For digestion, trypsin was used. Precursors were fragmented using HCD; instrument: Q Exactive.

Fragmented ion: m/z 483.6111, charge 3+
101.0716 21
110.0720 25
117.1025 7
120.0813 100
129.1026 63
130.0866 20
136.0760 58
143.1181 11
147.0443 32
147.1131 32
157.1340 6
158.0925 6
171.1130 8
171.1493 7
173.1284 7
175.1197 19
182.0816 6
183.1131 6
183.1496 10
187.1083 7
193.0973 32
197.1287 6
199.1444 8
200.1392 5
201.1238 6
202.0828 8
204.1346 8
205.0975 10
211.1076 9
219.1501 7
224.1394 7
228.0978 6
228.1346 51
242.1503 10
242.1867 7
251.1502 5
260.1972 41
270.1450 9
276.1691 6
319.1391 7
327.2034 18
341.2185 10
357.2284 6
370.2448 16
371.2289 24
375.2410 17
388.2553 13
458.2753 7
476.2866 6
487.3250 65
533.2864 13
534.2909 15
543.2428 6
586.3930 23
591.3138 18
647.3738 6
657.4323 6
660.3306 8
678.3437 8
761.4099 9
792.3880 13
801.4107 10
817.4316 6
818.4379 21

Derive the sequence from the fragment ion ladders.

Taking the precursor at m/z 483.6111 with its charge of 3+, we get a neutral mass of 1447.811 Da.

Reading from the C-terminal end, the y series starts at water plus a proton (19.018):
y1 147.1131: +128.0953 = K
y2 260.1972: +113.0841 = L/I
y3 388.2553: +128.0581 = Q
y4 487.3250: +99.0697 = V
y5 586.3930: +99.0680 = V
y6 657.4323: +71.0393 = A
Beyond the last y ion, up to the whole peptide (MH+): 791.39 = a gap that this step does not resolve

We read the b series from the N-terminus, starting from a proton (1.007):
b2 276.1691: +275.1618 = maybe F + K; order not shown
b3 375.2410: +99.0719 = V
b4 476.2866: +101.0456 = T
b5 591.3138: +115.0272 = D
b6 678.3437: +87.0299 = S
b7 792.3880: +114.0443 = N

So far the sequence reads [275.1618]VTDSNAVVQLK, with masses in place of the unread parts. L = Leu or Ile.

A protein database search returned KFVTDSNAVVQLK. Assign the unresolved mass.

275.1618: KF, 275.163 by calculation
Its calculated mass is 1447.803 Da, and the precursor gives 1447.811.

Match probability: 0.99
Peak annotations: 147.1131: y1 +K, 260.1972: y2 +L, 388.2553: y3 +Q, 487.3250: y4 +V, 586.3930: y5 +V, 657.4323: y6 +A, 276.1691: b2 +KF, 375.2410: b3 +V, 476.2866: b4 +T, 591.3138: b5 +D, 678.3437: b6 +S, 792.3880: b7 +N, 129.1026: y1-H2O, 130.0866: y1-NH3, 242.1867: y2-H2O, 370.2448: y3-H2O, 371.2289: y3-NH3, 357.2284: b3-H2O, 458.2753: b4-H2O, 660.3306: b6-H2O, 327.2034: internal VVQ, 341.2185: internal VQL, 101.0716: Imm-Q, 120.0813: Imm-F